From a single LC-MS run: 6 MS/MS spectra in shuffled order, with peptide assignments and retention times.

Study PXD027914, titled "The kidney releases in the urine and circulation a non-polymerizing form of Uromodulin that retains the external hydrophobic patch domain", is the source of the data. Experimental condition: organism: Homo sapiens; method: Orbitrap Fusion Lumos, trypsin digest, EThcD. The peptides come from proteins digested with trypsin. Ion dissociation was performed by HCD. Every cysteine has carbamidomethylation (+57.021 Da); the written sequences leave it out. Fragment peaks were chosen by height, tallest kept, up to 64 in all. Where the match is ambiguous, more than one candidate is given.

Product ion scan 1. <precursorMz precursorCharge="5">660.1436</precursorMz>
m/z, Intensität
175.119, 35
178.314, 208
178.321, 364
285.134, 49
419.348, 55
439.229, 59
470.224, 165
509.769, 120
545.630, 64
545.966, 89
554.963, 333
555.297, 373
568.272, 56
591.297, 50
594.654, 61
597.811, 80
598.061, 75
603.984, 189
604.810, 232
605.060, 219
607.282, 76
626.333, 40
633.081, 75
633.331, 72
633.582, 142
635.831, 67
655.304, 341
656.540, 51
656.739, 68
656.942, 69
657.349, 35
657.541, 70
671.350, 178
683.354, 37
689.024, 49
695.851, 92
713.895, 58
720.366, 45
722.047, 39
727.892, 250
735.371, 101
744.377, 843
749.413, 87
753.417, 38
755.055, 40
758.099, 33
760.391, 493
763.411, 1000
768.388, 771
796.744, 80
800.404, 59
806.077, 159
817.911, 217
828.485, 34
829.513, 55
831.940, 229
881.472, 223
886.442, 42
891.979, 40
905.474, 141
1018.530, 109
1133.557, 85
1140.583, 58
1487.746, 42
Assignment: RIEEGIREVMGAIAHFPGTVDHILSEYTR
Certainty: almost certain, 99%
Ion assignments:
ion	m/z
y1	175.119
y3	439.229
y4	568.272
y5	655.304
y6	768.388
y7	881.472
y8	1018.530
y8++	509.769
y9	1133.557
y12++	695.851
y13	1487.746
y13++	744.377
y14++	817.911
y15++	886.442
y15+++	591.297
b11++	635.831
b12++	671.350
b13++	727.892
b14++	763.411
b15++	831.940
b15+++	554.963
b16++	905.474
b16+++	603.984
b19+++	689.024
b20+++	722.047
b21+++	760.391
b22+++	806.077
y13-H2O++	735.371
precursor-H2O^5	656.540
precursor-NH3^5	656.739
internal HF	285.134
internal PGTVD	470.224
internal PGTVDH	607.282
b15+++ isotope	555.297
precursor-NH3^5 isotope	656.942
tR = 161.9 min

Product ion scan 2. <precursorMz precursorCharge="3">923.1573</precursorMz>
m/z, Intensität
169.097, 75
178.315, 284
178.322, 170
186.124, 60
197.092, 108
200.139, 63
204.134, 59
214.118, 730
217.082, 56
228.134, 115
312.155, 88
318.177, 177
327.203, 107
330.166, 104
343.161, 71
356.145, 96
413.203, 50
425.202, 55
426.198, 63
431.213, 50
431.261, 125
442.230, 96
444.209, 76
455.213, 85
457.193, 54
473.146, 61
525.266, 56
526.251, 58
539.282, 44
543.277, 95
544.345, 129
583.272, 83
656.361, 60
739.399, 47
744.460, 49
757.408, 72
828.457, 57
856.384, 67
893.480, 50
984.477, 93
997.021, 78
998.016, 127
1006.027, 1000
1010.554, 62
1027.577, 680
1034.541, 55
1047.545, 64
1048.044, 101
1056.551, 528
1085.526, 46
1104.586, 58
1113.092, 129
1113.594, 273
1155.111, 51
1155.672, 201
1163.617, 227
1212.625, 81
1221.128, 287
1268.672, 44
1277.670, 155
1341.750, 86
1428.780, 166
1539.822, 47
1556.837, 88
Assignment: VNLDTLTPEEVQSWKPGETVLLNGK
Certainty: almost certain, 99%
Ion assignments:
ion	m/z
y2	204.134
y3	318.177
y4	431.261
y5	544.345
y7	744.460
y10	1027.577
y11	1155.672
y12	1341.750
y13	1428.780
y14	1556.837
y15++	828.457
y18++	1006.027
y19++	1056.551
y20++	1113.092
y21++	1163.617
y22++	1221.128
y23++	1277.670
b2	214.118
b3	327.203
b4	442.230
b5	543.277
b6	656.361
b7	757.408
y10-NH3	1010.554
y14-NH3	1539.822
y18-H2O++	997.021
y19-H2O++	1047.545
y19-NH3++	1048.044
y20-NH3++	1104.586
y21-NH3++	1155.111
y22-NH3++	1212.625
y23-H2O++	1268.672
b2-NH3	197.092
b4-NH3	425.202
b5-H2O	525.266
b5-NH3	526.251
b7-H2O	739.399
a2	186.124
internal NL-CO	200.139
internal DT	217.082
internal NL	228.134
internal LDT-H2O	312.155
internal LDT	330.166
internal NLD	343.161
internal PEE	356.145
internal DTLT	431.213
internal NLDT	444.209
internal PEEV	455.213
internal TPEE	457.193
internal PEEVQ	583.272
y20++ isotope	1113.594
tR = 127.7 min

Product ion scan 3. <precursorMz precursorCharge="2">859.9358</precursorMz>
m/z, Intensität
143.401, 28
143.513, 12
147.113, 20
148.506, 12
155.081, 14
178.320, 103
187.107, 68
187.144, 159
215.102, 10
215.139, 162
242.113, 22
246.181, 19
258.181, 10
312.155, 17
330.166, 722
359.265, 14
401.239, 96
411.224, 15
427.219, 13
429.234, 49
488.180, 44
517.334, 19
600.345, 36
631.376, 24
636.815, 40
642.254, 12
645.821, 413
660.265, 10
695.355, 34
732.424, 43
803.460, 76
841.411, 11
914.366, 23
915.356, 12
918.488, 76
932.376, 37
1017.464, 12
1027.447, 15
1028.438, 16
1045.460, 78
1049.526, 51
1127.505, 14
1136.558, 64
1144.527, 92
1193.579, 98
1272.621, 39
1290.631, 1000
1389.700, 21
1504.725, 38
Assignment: TLDVPGSMDATNSALVK
Certainty: almost certain, 99%
Ion assignments:
ion	m/z
y1	147.113
y2	246.181
y3	359.265
y5	517.334
y6	631.376
y7	732.424
y8	803.460
y9	918.488
y10	1049.526
y11	1136.558
y12	1193.579
y13	1290.631
y13++	645.821
y14	1389.700
y14++	695.355
y15	1504.725
b2	215.139
b3	330.166
b4	429.234
y13-H2O	1272.621
y13-H2O++	636.815
b3-H2O	312.155
b4-H2O	411.224
a2	187.144
a4	401.239
internal PG	155.081
internal DV-CO	187.107
internal DV	215.102
internal PGS	242.113
internal PGSMD	488.180
tR = 85.1 min

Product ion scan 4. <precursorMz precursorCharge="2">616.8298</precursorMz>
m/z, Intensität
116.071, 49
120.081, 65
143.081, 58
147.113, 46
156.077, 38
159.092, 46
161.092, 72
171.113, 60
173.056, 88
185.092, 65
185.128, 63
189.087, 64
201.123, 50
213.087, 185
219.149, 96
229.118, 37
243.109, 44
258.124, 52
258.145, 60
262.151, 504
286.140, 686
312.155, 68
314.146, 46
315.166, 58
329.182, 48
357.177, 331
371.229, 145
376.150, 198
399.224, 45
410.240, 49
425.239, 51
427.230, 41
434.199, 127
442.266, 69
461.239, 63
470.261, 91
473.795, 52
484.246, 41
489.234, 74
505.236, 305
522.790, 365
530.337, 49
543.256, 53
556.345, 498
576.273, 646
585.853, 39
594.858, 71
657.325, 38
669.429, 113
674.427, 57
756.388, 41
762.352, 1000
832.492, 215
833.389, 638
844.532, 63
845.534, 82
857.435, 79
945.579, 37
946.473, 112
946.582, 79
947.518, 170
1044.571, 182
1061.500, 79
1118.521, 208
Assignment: STPDYLPALQK
Certainty: almost certain, 99%
Ion assignments:
ion	m/z
y1	147.113
y5	556.345
y6	669.429
y7	832.492
y8	947.518
y9	1044.571
y9++	522.790
b2	189.087
b3	286.140
y3-NH3	371.229
y4-NH3	442.266
a2	161.092
a3	258.145
internal PDY	376.150
internal PALQ	410.240
internal PDYL	489.234
internal PDYLPA	657.325
Looks chimeric with: IGDLAWAAGDSR [z=2] - b2 171.113, y2 262.151, b4 399.224, y4 434.199, b5 470.261, y5 505.236, y6 576.273, y7 762.352, y8 833.389, y9 946.473, y10 1061.500, y11 1118.521
tR = 67.8 min

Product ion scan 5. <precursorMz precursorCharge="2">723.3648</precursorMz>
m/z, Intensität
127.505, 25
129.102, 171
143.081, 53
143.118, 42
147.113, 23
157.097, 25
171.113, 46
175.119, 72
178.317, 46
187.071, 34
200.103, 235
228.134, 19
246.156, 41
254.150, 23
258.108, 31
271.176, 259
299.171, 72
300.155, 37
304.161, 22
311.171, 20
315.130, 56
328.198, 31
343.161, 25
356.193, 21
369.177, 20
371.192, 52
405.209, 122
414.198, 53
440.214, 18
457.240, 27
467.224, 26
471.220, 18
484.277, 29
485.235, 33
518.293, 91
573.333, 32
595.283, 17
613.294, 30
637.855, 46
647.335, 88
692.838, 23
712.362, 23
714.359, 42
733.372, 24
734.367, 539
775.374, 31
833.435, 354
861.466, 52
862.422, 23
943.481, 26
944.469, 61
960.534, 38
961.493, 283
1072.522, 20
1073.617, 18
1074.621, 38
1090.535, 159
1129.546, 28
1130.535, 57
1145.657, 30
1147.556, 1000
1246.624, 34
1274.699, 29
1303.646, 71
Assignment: AAGVGEQVSEITER
Certainty: almost certain, 99%
Ion assignments:
ion	m/z
y1	175.119
y2	304.161
y3	405.209
y4	518.293
y5	647.335
y6	734.367
y7	833.435
y8	961.493
y9	1090.535
y10	1147.556
y11	1246.624
y12	1303.646
b2	143.081
b3	200.103
b4	299.171
b5	356.193
b6	485.235
b7	613.294
b8	712.362
y8-H2O	943.481
y8-NH3	944.469
y9-H2O	1072.522
y10-H2O	1129.546
y10-NH3	1130.535
b6-H2O	467.224
b7-H2O	595.283
a4	271.176
a5	328.198
a6	457.240
precursor-H2O++	714.359
internal GV-CO	129.102
internal GV	157.097
internal GE	187.071
internal QV	228.134
internal EQ	258.108
internal GEQ	315.130
internal GVGE	343.161
internal VGEQ	414.198
tR = 53.0 min

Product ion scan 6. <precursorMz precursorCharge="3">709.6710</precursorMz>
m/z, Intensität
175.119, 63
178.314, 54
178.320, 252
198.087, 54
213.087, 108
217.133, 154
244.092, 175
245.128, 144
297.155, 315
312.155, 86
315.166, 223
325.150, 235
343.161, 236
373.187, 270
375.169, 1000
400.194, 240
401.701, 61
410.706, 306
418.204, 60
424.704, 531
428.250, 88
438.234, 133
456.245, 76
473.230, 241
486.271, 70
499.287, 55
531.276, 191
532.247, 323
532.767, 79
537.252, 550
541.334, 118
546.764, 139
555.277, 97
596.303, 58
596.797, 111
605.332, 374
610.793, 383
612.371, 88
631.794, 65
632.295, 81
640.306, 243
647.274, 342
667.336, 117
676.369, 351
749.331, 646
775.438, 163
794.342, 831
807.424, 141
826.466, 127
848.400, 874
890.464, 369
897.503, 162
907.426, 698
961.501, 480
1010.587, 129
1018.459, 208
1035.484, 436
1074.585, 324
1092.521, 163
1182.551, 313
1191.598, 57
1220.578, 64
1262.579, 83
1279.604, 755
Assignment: RQDHPDVPFQLFDNGGER
Certainty: almost certain, 99%
Ion assignments:
ion	m/z
y1	175.119
y4	418.204
y5	532.247
y6	647.274
y7	794.342
y8	907.426
y9	1035.484
y10	1182.551
y11	1279.604
y11++	640.306
b3	400.194
b4	537.252
b6	749.331
b6++	375.169
b7	848.400
b7++	424.704
b8++	473.230
b9	1092.521
b9++	546.764
b10	1220.578
b10++	610.793
b11++	667.336
y9-NH3	1018.459
y11-NH3	1262.579
y11-NH3++	631.794
internal PD	213.087
internal PF-CO	217.133
internal PF	245.128
internal PDV	312.155
internal PFQ	373.187
internal PFQL	486.271
y11-NH3++ isotope	632.295
Looks chimeric with: EGGVLADVAPTM[Oxidation]LK [z=2] - b3 244.092, b4 343.161, b5 456.245, y5 605.332, y6 676.369, y7 775.438, y8 890.464, y9 961.501, y10 1074.585
tR = 78.3 min